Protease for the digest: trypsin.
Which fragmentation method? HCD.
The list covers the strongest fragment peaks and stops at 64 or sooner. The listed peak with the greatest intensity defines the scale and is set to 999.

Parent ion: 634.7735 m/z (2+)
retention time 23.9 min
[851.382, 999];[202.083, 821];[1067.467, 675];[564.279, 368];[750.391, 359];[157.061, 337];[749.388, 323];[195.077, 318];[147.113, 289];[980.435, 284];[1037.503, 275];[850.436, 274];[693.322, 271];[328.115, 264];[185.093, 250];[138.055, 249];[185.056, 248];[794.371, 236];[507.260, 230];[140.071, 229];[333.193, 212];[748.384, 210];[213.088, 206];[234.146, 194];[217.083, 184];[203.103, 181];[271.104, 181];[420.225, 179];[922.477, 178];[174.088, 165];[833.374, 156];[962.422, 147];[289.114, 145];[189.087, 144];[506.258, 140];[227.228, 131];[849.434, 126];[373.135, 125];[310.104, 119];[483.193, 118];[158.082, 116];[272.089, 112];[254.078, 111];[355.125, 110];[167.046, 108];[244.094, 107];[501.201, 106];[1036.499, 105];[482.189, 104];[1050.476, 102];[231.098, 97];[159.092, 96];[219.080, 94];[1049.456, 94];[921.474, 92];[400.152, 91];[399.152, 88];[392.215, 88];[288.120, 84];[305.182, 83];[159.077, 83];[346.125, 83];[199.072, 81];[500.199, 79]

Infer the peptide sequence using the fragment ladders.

A precursor at m/z 634.7735 with charge 2+ means a neutral mass of 1267.532 Da.

y ions: C-terminus first, starting mass water plus a proton (19.018):
y1 147.113: +128.095 = K
y2 333.193: +186.080 = W
y3 420.225: +87.032 = S
y4 507.260: +87.035 = S
y5 564.279: +57.019 = G
y6 693.322: +129.043 = E
y7 794.371: +101.049 = T
y? 980.435: +186.064 = a gap, perhaps W, or A + D, or E + G
y? 1067.467: +87.032 = S
Step from the last y ion to MH+: 201.07 = a gap, perhaps N + S

b ions: N-terminus first, starting mass one proton (1.007):
b2 202.083: +201.076 = a gap, perhaps N + S
b3 289.114: +87.031 = S

Putting the steps together: {201.076}S{186.064}TEGSSWK. This is not a full sequence.

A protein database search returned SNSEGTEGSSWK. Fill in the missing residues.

201.076 Da is SN, whose residues add up to 201.075.
186.064 Da is EG, whose residues add up to 186.064.
Peptide mass: 1267.532 Da (calculated).

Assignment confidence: almost certain, 99%
Labelled peaks:
* 147.113 = y1+
* 159.077 = int(GT)
* 159.092 = immonium W
* 174.088 = a2+
* 185.056 = b2-NH3+
* 189.087 = int(SE-CO)
* 199.072 = int(SE-H2O)
* 202.083 = b2+
* 217.083 = int(SE)
* 271.104 = b3-H2O+
* 272.089 = b3-NH3+
* 288.120 = int(EGT)
* 289.114 = b3+
* 333.193 = y2+
* 420.225 = y3+
* 507.260 = y4+
* 564.279 = y5+
* 693.322 = y6+
* 794.371 = y7+
* 833.374 = y8-H2O+
* 962.422 = y9-H2O+
* 980.435 = y9+
* 1049.456 = y10-H2O+
* 1067.467 = y10+
Probable co-eluting peptide: ETDATLENSASK [z=2] - b2+ 231.098, y2+ 234.146, y3+ 305.182, b3+ 346.125, y4+ 392.215, y5+ 506.258, y7+ 748.384, y8+ 849.434